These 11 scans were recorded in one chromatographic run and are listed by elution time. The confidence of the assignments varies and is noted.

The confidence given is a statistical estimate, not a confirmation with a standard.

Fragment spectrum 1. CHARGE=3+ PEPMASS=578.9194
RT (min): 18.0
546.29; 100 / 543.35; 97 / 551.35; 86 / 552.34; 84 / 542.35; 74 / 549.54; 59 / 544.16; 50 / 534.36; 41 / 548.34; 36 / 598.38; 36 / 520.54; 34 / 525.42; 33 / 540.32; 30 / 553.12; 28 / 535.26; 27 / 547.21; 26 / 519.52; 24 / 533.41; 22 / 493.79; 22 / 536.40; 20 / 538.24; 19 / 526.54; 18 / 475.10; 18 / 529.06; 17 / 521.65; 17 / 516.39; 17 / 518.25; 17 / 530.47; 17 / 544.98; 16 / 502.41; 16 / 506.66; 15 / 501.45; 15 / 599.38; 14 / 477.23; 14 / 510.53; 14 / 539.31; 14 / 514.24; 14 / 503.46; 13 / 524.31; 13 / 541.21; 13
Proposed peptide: no confident match
Measured neutral mass: 1733.736 Da

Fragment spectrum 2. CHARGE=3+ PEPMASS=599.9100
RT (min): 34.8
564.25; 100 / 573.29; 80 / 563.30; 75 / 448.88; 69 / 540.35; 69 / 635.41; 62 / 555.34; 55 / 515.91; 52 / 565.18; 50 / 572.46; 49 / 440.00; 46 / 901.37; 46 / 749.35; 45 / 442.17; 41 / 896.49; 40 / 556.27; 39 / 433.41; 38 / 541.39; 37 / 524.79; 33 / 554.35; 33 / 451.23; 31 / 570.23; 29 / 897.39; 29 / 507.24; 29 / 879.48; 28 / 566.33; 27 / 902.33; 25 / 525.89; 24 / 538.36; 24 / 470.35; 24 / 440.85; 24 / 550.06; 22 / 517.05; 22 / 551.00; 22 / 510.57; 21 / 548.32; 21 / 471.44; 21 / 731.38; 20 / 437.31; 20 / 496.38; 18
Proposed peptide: DHS[+79.9663]PTPSVFNSDEER at M+1 (confidence 50%); alternatively DHSPT[+79.9663]PSVFNSDEER at M+1 (confidence 30%); alternatively DHSPTPS[+79.9663]VFNSDEER at M+1 (confidence 10%)
Localization is not certain.
Measured neutral mass: 1796.708 Da (M+1 peak)
Fragment ions for the leading candidate: 433.41 -> y3; 448.88 -> y7++; 451.23 -> b8++; 524.79 -> b9++; 548.32 -> y4; 635.41 -> y5; 731.38 -> y6-H2O; 749.35 -> y6; 879.48 -> y7-NH3; 896.49 -> y7; 897.39 -> y7 isotope; 901.37 -> b8; 902.33 -> b8 isotope

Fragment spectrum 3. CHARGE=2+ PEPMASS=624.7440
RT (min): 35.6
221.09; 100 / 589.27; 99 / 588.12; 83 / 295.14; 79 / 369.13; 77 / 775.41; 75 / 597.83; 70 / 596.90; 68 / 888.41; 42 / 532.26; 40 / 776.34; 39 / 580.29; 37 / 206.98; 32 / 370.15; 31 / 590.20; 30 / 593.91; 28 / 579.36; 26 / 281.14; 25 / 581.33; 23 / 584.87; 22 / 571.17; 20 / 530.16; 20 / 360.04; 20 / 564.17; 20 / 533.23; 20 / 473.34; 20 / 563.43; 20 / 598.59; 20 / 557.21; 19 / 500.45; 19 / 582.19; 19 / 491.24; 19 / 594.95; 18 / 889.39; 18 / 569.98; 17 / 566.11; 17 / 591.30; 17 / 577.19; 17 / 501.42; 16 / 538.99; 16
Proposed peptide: DDELY[+79.9663]EEVR at M+1 (confidence 50%); alternatively other (confidence 50%)
Measured neutral mass: 1247.473 Da (M+1 peak)
Fragment ions: 360.04 -> b3; 473.34 -> b4; 532.26 -> y4; 775.41 -> y5; 776.34 -> y5 isotope; 888.41 -> y6; 889.39 -> y6 isotope

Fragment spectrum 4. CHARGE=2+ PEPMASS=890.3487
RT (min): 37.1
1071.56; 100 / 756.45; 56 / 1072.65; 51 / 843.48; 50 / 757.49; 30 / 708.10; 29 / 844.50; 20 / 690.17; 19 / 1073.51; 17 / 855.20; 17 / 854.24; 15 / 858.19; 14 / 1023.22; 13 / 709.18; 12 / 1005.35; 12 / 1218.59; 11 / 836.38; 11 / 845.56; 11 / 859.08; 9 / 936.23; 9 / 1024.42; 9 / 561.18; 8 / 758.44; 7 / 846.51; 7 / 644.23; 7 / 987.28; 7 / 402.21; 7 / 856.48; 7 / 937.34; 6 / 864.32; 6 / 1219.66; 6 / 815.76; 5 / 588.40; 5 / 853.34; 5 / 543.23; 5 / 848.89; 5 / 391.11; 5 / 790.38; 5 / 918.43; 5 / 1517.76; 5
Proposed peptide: SDDY[+79.9663]M[+15.9949]PMSPASVSAPK at M+1 (confidence 90%)
Matched intensity: 74%; Bond coverage: 6 of 15; Measured neutral mass: 1778.683 Da (M+1 peak)
Fragment ions: 402.21 -> y4; 543.23 -> b4-H2O; 561.18 -> b4; 588.40 -> y6; 690.17 -> b5-H2O; 708.10 -> b5; 709.18 -> b5 isotope; 756.45 -> y8; 757.49 -> y8 isotope; 843.48 -> y9; 844.50 -> y9 isotope; 918.43 -> b7-H2O; 936.23 -> b7; 937.34 -> b7 isotope; 1005.35 -> b8-H2O; 1023.22 -> b8; 1024.42 -> b8 isotope; 1071.56 -> y11; 1072.65 -> y11 isotope; 1218.59 -> y12; 1219.66 -> y12 isotope

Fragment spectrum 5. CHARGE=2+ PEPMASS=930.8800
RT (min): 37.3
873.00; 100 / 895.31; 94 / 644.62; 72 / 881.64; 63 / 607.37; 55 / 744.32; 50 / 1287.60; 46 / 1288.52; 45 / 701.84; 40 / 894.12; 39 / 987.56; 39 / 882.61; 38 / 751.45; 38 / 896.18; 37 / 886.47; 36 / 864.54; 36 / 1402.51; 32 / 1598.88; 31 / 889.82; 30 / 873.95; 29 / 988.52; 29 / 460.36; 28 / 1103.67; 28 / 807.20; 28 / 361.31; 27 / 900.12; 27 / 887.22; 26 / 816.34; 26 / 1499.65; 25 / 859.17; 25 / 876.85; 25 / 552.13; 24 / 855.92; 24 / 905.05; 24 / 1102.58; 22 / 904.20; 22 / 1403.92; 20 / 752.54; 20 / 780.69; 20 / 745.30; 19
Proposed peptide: DNEVDGQDY[+79.9663]HFVVSR at M+1 (confidence 80%); alternatively DN[+0.9840]EVDGQDY[+79.9663]HFVVSR (confidence 15%)
A deamidated peptide is hard to tell from a heavier isotope of the unmodified one.
Measured neutral mass: 1859.745 Da (M+1 peak)
Fragment ions for the leading candidate: 361.31 -> y3; 460.36 -> y4; 552.13 -> y8++; 607.37 -> y5; 644.62 -> y10++; 701.84 -> y11++; 744.32 -> y6; 745.30 -> y6 isotope; 751.45 -> y12++; 816.34 -> y13++; 873.00 -> y14++; 987.56 -> y7; 988.52 -> y7 isotope; 1102.58 -> y8; 1287.60 -> y10; 1288.52 -> y10 isotope; 1402.51 -> y11; 1499.65 -> b12; 1598.88 -> b13

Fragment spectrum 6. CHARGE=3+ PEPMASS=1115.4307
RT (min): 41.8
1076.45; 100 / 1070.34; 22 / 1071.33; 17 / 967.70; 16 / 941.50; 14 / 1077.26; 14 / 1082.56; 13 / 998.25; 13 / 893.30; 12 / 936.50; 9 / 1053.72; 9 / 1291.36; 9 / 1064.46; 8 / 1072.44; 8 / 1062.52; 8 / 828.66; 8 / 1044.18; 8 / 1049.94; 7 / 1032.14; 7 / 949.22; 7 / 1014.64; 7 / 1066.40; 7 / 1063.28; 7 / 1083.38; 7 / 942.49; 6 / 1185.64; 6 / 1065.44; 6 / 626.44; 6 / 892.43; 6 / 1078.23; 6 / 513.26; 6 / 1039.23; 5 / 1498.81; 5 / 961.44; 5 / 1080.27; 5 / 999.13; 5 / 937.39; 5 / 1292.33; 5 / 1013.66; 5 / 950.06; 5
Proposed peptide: ETDGDEDDY[+79.9663]VEIKSEEDES[+79.9663]ELELSHNR at M+2 (confidence 40%); alternatively ETDGDEDDY[+79.9663]VEIKS[+79.9663]EEDESELELSHNR at M+2 (confidence 30%); alternatively ET[+79.9663]DGDEDDYVEIKSEEDES[+79.9663]ELELSHNR at M+2 (confidence 5%); alternatively ETDGDEDDY[+79.9663]VEIKSEEDESELELS[+79.9663]HNR at M+2 (confidence 5%); alternatively other (confidence 20%)
Localization is not certain.
Measured neutral mass: 3343.270 Da (M+2 peak)
Fragment ions for the leading candidate: 513.26 -> y4; 626.44 -> y5; 892.43 -> y15-H3PO4++; 936.50 -> y22-H2O+++; 941.50 -> y15++; 949.22 -> y16-H3PO4++; 967.70 -> b16++; 998.25 -> y16++; 1013.66 -> y17-H3PO4++; 1053.72 -> y17-H2O++; 1062.52 -> y17++; 1066.40 -> y9-H3PO4; 1082.56 -> prec-H3PO4+++; 1291.36 -> y20++

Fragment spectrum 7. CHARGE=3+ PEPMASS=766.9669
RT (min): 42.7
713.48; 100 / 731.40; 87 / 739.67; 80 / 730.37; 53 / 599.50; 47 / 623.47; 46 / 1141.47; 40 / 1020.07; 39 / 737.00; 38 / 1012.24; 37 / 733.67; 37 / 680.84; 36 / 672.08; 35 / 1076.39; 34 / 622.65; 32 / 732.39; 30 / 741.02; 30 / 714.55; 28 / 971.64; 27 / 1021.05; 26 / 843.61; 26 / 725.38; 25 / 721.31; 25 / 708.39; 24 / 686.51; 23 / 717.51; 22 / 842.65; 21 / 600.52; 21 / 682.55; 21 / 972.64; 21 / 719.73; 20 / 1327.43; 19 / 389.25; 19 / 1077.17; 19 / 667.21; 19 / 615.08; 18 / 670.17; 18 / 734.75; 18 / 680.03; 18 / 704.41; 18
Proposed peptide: NGGEDT[+79.9663]DNEEGEEENPLEIK at M+1 (confidence 70%); alternatively N[+0.9840]GGEDT[+79.9663]DNEEGEEENPLEIK (confidence 15%); alternatively other (confidence 15%)
A deamidated peptide is hard to tell from a heavier isotope of the unmodified one.
Measured neutral mass: 2297.879 Da (M+1 peak)
Fragment ions for the leading candidate: 389.25 -> y3; 599.50 -> y5; 600.52 -> y5 isotope; 680.03 -> b13-H3PO4++; 708.39 -> y12++; 713.48 -> y6; 714.55 -> y6 isotope; 719.73 -> b13-H2O++; 842.65 -> y7; 971.64 -> y8; 972.64 -> y8 isotope; 1012.24 -> b9; 1020.07 -> b18++; 1076.39 -> b19++; 1141.47 -> b10; 1327.43 -> b12

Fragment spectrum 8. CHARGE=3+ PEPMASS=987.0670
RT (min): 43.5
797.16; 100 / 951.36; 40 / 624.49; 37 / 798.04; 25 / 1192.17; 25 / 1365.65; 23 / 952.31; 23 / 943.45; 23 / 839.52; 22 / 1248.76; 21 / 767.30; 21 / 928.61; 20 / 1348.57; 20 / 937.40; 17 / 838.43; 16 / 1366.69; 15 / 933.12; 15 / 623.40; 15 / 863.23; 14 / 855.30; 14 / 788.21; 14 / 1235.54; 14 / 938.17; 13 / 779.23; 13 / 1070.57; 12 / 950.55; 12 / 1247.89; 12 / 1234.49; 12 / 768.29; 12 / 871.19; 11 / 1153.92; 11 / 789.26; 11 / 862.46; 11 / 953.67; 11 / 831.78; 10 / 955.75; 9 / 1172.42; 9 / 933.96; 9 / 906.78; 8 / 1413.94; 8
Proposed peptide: SSSSNLGADDGY[+79.9663]MPM[+15.9949]TPGAALAGSGSGSC[+58.0055]R at M+1 (confidence 50%); alternatively S[+79.9663]SSSNLGADDGYMPM[+15.9949]TPGAALAGSGSGSC[+58.0055]R at M+1 (confidence 15%); alternatively SSS[+79.9663]SNLGADDGYMPM[+15.9949]TPGAALAGSGSGSC[+58.0055]R at M+1 (confidence 5%); alternatively SS[+79.9663]SSNLGADDGYMPM[+15.9949]TPGAALAGSGSGSC[+58.0055]R at M+1 (confidence 5%); alternatively other (confidence 25%)
Localization is not certain.
Measured neutral mass: 2958.179 Da (M+1 peak)
Fragment ions for the leading candidate: 624.49 -> y6; 839.52 -> y9; 863.23 -> y18++; 933.12 -> b18++; 1070.57 -> y21++; 1192.17 -> y24++; 1234.49 -> b12; 1248.76 -> y14; 1348.57 -> b13-NH3; 1365.65 -> b13; 1366.69 -> b13 isotope

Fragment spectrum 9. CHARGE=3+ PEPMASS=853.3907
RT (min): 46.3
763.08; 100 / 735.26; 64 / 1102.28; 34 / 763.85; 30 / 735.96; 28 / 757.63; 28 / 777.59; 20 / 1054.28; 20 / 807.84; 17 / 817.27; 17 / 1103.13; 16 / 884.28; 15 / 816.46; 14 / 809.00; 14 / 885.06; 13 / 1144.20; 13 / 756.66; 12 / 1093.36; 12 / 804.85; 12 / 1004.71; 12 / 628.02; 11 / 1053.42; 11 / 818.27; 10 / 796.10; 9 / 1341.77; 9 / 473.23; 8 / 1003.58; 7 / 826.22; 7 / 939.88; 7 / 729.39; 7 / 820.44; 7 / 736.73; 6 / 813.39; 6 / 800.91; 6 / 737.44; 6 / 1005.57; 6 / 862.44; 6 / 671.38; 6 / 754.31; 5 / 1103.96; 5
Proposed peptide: ATT[+79.9663]PPNQGRPDSPVY[+79.9663]ANLQELK at M+2 (confidence 60%); alternatively AT[+79.9663]TPPNQGRPDSPVY[+79.9663]ANLQELK at M+2 (confidence 15%); alternatively other (confidence 25%)
Localization is not certain.
Measured neutral mass: 2557.150 Da (M+2 peak)
Fragment ions for the leading candidate: 628.02 -> y10++; 671.38 -> y11++; 735.26 -> y19+++; 763.08 -> y20-H3PO4+++; 777.59 -> y13++; 862.44 -> b15-H2O++; 884.28 -> y15++; 1003.58 -> b9; 1053.42 -> y18++; 1102.28 -> y19++; 1341.77 -> y11

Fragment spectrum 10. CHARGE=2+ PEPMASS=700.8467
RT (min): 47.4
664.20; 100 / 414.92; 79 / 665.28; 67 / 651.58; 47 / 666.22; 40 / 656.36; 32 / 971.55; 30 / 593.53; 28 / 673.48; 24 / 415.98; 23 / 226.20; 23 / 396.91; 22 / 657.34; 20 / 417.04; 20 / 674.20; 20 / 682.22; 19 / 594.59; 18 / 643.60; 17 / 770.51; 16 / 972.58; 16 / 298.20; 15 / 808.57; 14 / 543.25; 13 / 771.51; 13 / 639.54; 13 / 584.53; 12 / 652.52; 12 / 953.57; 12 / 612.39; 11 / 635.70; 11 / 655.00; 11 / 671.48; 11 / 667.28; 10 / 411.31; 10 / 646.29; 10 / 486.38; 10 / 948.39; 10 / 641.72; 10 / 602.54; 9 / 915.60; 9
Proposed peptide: DVTIGGSAPIY[+79.9663]VK at M+1 (confidence 70%); alternatively DVTIGGS[+79.9663]APIYVK at M+1 (confidence 5%); alternatively other (confidence 25%)
Localization is not certain.
Measured neutral mass: 1399.679 Da (M+1 peak)
Fragment ions for the leading candidate: 298.20 -> b3-H2O; 411.31 -> b4-H2O; 486.38 -> b5; 543.25 -> b6; 593.53 -> y11++; 602.54 -> y4; 612.39 -> b7-H2O; 770.51 -> y6; 953.57 -> y9-H2O; 971.55 -> y9; 972.58 -> y9 isotope

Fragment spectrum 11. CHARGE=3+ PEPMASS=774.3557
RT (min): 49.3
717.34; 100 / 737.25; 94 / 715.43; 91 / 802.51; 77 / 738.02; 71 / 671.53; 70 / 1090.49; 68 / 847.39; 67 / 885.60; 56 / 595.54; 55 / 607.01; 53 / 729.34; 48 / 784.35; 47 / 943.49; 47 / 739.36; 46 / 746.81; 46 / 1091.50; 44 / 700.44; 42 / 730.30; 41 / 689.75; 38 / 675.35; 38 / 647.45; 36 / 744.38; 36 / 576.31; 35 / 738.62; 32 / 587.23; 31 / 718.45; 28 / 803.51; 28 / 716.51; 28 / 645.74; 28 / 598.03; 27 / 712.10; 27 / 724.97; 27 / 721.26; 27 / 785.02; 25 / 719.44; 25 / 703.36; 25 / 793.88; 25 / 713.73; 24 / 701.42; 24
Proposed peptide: QTNLM[+15.9949]LPESTVY[+79.9663]GDVDLSNK at M+1 (confidence 85%); alternatively other (confidence 15%)
Matched intensity: 40%; Bond coverage: 8 of 19; Measured neutral mass: 2320.045 Da (M+1 peak)
Fragment ions: 576.31 -> y5; 595.54 -> y10++; 645.74 -> y11++; 675.35 -> y6; 689.75 -> y12++; 717.34 -> b6; 718.45 -> b6 isotope; 737.25 -> b12++; 802.51 -> y14++; 847.39 -> y8; 943.49 -> b8; 1090.49 -> y9; 1091.50 -> y9 isotope

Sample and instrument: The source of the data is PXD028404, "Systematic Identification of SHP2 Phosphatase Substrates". This sample is of Homo sapiens origin. Sample details: strain: HEK293 SHP2 knockout; material: cells; genotype: wild-type SHP2; treatment: EGF; extract: global, PT66 phosphotyrosine antibody and PolyMAC enrichment. Peptides were generated by digestion with trypsin. MS2 spectra: CID, acquired on LTQ Orbitrap Velos. MS2 resolution: low (0.5 m/z tolerance).